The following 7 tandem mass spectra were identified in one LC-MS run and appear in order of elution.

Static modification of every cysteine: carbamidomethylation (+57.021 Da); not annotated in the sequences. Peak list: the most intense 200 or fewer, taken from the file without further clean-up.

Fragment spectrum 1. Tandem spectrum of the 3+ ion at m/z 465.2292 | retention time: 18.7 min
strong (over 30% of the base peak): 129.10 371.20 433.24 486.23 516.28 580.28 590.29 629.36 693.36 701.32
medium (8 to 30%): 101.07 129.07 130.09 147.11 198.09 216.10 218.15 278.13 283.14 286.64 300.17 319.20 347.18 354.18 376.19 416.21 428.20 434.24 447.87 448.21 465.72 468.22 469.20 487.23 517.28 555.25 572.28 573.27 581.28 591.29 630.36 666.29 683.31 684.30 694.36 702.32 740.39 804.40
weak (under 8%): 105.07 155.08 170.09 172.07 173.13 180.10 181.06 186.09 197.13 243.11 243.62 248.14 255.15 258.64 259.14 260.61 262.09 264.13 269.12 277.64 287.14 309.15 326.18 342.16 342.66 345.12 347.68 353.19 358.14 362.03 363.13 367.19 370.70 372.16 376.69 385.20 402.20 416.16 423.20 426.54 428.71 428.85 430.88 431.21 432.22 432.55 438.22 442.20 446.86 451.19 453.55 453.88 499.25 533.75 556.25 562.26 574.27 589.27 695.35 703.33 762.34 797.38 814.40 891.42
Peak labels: 101.07 -> Q immonium, 129.10 -> y1-H2O, 130.09 -> y1-NH3, 147.11 -> y1, 172.07 -> int(GN), 186.09 -> int(NA), 198.09 -> int(SQ-H2O), 216.10 -> int(SQ), 218.15 -> y2, 243.11 -> int(GNA), 243.62 -> b5(2+), 262.09 -> int(M[+15.9949]N), 278.13 -> b6-H2O(2+), 283.14 -> b3-NH3, 287.14 -> b6(2+), 300.17 -> b3, 319.20 -> y3, 342.16 -> b7-H2O(2+), 345.12 -> int(M[+15.9949]NT-H2O), 347.18 -> y6(2+), 347.68 -> y6(2+) iso1, 353.19 -> b4-H2O, 354.18 -> b4-NH3, 358.14 -> int(GNAD), 363.13 -> int(M[+15.9949]NT), 371.20 -> b4, 402.20 -> y7-H2O(2+), 416.21 -> y4-NH3, 433.24 -> y4, 434.24 -> y4 iso1, 468.22 -> b5-H2O, 469.20 -> b5-NH3, 486.23 -> b5, 487.23 -> b5 iso1, 516.28 -> y5-CH4SO, 517.28 -> y5-CH4SO iso1, 555.25 -> b6-H2O, 562.26 -> y5-H2O, 573.27 -> b6, 574.27 -> b6 iso1, 580.28 -> y5, 581.28 -> y5 iso1, 629.36 -> y6-CH4SO, 630.36 -> y6-CH4SO iso1, 683.31 -> b7-H2O, 693.36 -> y6, 694.36 -> y6 iso1, 701.32 -> b7, 702.32 -> b7 iso1, 703.33 -> b7 iso2, 797.38 -> b8-NH3, 804.40 -> y7-NH3, 814.40 -> b8, 891.42 -> y8-NH3
Candidate sequences:
1) KGNADSQLM[+15.9949]NTAK - 0.99
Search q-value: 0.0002
Measured neutral mass: 1392.666 Da

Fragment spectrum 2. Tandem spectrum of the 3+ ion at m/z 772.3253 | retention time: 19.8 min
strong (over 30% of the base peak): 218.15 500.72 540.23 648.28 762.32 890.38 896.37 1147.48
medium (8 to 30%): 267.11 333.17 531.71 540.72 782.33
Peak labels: 218.15 -> y2, 267.11 -> b2, 333.17 -> y3, 500.72 -> y9-H2O(2+), 540.23 -> b10-H2O(2+), 540.72 -> b10-NH3(2+), 648.28 -> y6, 762.32 -> y7, 782.33 -> b7, 890.38 -> y8, 896.37 -> b8, 1147.48 -> y10
Candidate sequences:
1) EHVESAENNSAEQQNGEEDAK - 0.90
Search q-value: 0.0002
Measured neutral mass: 2313.954 Da

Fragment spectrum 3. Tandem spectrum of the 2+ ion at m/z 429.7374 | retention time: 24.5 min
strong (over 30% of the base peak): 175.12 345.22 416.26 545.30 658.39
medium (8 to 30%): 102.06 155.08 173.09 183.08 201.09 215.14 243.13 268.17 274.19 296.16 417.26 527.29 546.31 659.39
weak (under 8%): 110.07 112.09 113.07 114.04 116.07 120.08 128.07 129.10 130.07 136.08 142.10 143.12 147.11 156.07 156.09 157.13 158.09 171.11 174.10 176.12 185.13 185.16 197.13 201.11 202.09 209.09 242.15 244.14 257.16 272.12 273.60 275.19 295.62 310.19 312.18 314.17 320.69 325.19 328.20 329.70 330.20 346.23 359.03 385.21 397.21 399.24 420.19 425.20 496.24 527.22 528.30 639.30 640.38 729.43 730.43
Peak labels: 102.06 -> a1, 112.09 -> R-NH3 immonium, 143.12 -> int(AV-CO), 157.13 -> int(AL-CO), 158.09 -> y1-NH3, 171.11 -> int(AV), 173.09 -> a2, 174.10 -> a2 iso1, 175.12 -> y1, 176.12 -> y1 iso1, 183.08 -> b2-H2O, 185.13 -> int(AL), 201.09 -> b2, 202.09 -> b2 iso1, 215.14 -> int(LE-CO), 242.15 -> int(AAV), 243.13 -> int(LE), 244.14 -> int(LE) iso1, 257.16 -> y2-NH3, 272.12 -> int(EAA), 274.19 -> y2, 275.19 -> y2 iso1, 296.16 -> b3-H2O, 314.17 -> b3, 320.69 -> y6-H2O(2+), 328.20 -> y3-NH3, 329.70 -> y6(2+), 330.20 -> y6(2+) iso1, 345.22 -> y3, 346.23 -> y3 iso1, 385.21 -> int(ALEA), 399.24 -> y4-NH3, 416.26 -> y4, 417.26 -> y4 iso1, 425.20 -> b4-H2O, 496.24 -> b5-H2O, 527.29 -> y5-H2O, 528.30 -> y5-H2O iso1, 545.30 -> y5, 546.31 -> y5 iso1, 640.38 -> y6-H2O, 658.39 -> y6, 659.39 -> y6 iso1, 729.43 -> y7, 730.43 -> y7 iso1
Candidate sequences:
1) EALEAAVR - 0.99
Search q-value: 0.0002
Measured neutral mass: 857.460 Da

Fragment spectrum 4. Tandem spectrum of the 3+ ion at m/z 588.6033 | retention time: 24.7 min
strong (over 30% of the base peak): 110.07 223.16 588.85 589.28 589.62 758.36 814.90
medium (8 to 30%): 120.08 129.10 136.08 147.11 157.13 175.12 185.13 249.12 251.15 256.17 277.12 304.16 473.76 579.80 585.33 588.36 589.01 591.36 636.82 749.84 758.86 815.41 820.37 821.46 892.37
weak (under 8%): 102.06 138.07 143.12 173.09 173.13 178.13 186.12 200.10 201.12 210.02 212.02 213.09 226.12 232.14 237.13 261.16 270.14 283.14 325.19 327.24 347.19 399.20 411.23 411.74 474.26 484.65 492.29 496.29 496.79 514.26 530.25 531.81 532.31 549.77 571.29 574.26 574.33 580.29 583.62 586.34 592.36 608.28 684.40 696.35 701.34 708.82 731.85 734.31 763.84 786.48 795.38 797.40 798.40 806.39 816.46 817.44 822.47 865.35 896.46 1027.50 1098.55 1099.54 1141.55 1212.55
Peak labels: 102.06 -> E immonium, 110.07 -> H immonium, 120.08 -> F immonium, 175.12 -> y1, 232.14 -> y2, 249.12 -> a2, 277.12 -> b2, 283.14 -> y5-NH3(2+), 399.20 -> y8(2+), 514.26 -> y10(2+), 549.77 -> y11(2+), 696.35 -> y7, 708.82 -> y14(2+), 797.40 -> y8, 798.40 -> y8 iso1, 896.46 -> y9, 1027.50 -> y10, 1098.55 -> y11
Candidate sequences:
1) FEAGNM[+15.9949]AMVTGGHNVGR - 0.99
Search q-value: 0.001
Measured neutral mass: 1762.788 Da
Looks chimeric with: LAAVHVPQVNK, charge 2, m/z 588.35; its peaks: 147.11 -> y1, 185.13 -> b2, 256.17 -> b3, 261.16 -> y2, 492.29 -> b5, 585.33 -> y5, 591.36 -> b6, 684.40 -> y6, 821.46 -> y7

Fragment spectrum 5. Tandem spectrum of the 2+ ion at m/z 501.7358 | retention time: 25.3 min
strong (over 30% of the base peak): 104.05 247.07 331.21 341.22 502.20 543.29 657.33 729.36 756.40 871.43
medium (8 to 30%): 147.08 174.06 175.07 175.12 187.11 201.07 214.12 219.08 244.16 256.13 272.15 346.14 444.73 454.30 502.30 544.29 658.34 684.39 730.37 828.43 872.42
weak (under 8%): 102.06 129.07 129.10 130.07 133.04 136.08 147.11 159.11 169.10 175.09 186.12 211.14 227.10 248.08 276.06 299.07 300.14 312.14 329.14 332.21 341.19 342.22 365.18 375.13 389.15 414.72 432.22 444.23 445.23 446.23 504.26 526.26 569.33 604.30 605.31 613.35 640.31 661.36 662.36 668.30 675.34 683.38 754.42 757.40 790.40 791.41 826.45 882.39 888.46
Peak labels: 104.05 -> M immonium, 175.12 -> y1, 186.12 -> int(VN-CO), 214.12 -> int(VN), 219.08 -> a2, 247.07 -> b2, 248.08 -> b2 iso1, 272.15 -> y5(2+), 329.14 -> int(DVN), 331.21 -> y3, 332.21 -> y3 iso1, 346.14 -> b3, 526.26 -> y5-NH3, 543.29 -> y5, 544.29 -> y5 iso1, 640.31 -> y6-NH3, 657.33 -> y6, 658.34 -> y6 iso1, 756.40 -> y7, 757.40 -> y7 iso1, 871.43 -> y8, 872.42 -> y8 iso1
Candidate sequences:
1) MDVNPDGVR - 0.99
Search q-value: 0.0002
Measured neutral mass: 1001.457 Da
Looks chimeric with: SSVCDIPPK, charge 2, m/z 501.75; its peaks: 147.11 -> y1, 175.07 -> b2, 244.16 -> y2, 341.22 -> y3, 454.30 -> y4, 569.33 -> y5, 729.36 -> y6, 828.43 -> y7

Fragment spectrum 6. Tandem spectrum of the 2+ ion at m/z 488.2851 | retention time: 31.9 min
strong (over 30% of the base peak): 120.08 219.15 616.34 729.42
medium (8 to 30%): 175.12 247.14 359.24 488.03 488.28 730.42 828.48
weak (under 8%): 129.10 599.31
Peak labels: 120.08 -> F immonium, 175.12 -> y1, 219.15 -> a2, 247.14 -> b2, 359.24 -> y3, 488.28 -> parent(2+), 599.31 -> b5-H2O, 616.34 -> y5, 729.42 -> y6, 730.42 -> y6 iso1, 828.48 -> y7
Candidate sequences:
1) FVLQEAIR - 0.99
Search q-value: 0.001
Measured neutral mass: 974.556 Da

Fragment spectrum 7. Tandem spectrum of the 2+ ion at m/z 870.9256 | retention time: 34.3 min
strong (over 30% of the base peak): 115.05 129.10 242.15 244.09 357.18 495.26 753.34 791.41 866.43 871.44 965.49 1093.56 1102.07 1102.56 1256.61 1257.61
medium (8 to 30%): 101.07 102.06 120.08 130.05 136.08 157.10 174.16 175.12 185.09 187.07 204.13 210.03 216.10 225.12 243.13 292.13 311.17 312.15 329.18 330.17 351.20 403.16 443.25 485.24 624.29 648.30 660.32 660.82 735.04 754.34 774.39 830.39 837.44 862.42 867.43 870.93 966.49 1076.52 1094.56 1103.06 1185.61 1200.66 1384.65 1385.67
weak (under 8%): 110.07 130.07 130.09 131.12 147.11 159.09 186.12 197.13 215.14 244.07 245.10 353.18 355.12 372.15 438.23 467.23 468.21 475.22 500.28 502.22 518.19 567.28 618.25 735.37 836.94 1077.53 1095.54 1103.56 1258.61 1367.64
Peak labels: 101.07 -> Q immonium, 102.06 -> E immonium, 115.05 -> b2, 120.08 -> F immonium, 129.10 -> y1-H2O, 130.09 -> y1-NH3, 136.08 -> Y immonium, 147.11 -> y1, 186.12 -> y2-H2O, 187.07 -> int(GE), 204.13 -> y2, 215.14 -> int(EL-CO), 216.10 -> a3, 225.12 -> int(EL-H2O), 242.15 -> int(LQ), 243.13 -> int(EL), 244.09 -> b3, 245.10 -> b3 iso1, 292.13 -> int(QY), 329.18 -> a4, 351.20 -> y3, 357.18 -> b4, 438.23 -> y4, 467.23 -> b5-H2O, 468.21 -> b5-NH3, 485.24 -> b5, 495.26 -> y5, 624.29 -> y6, 648.30 -> b6, 753.34 -> y7, 754.34 -> y7 iso1, 866.43 -> y8, 867.43 -> y8 iso1, 870.93 -> parent(2+), 965.49 -> y9, 966.49 -> y9 iso1, 1076.52 -> y10-NH3, 1077.53 -> y10-NH3 iso1, 1093.56 -> y10, 1094.56 -> y10 iso1, 1256.61 -> y11, 1257.61 -> y11 iso1, 1258.61 -> y11 iso2, 1367.64 -> y12-NH3
Candidate sequences:
1) GGELQYQVIEEGSFGK - 0.99
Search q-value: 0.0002
Measured neutral mass: 1739.837 Da

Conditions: The material is from Toxoplasma gondii RH. About 2 billion tachyzoites given 150 µM biotin for 24 h, lysed in RIPA, streptavidin magnetic bead enrichment, on-bead trypsin digestion, C18 desalting; nano-UPLC C18 30-min gradient, Q Exactive DDA top-20 HCD, positive mode. Sample conditions: strain: RH Δku80 TATi; material: tachyzoites; treatment: biotin; dose: 150 µM; time: 24 h; medium: ED1 medium in human foreskin fibroblasts; extract: streptavidin pulldown. Enzyme: trypsin. Acquired on Q Exactive.